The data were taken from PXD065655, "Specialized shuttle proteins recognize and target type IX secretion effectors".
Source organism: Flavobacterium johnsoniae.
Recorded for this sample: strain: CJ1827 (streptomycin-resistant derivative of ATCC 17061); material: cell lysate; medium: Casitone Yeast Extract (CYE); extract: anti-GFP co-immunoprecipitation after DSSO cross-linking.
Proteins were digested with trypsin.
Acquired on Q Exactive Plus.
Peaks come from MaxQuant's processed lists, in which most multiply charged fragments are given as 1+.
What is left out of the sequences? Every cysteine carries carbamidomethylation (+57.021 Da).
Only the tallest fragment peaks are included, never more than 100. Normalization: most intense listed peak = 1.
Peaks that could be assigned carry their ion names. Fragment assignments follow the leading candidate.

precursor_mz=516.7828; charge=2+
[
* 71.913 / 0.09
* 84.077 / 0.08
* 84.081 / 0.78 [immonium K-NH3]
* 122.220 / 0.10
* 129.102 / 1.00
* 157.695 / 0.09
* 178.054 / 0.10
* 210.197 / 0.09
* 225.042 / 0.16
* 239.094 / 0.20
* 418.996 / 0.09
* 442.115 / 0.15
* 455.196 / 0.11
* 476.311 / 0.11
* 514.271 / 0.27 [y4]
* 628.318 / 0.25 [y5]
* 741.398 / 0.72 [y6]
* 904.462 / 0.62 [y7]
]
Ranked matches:
#1 KYLNPNQR, very strong, 99%
Monoisotopic mass: 1031.5512 Da | Mass error: -0.2 ppm | Matched intensity: 53% | Cleavages seen: 4 of 7 | Observed mass: 1031.551 Da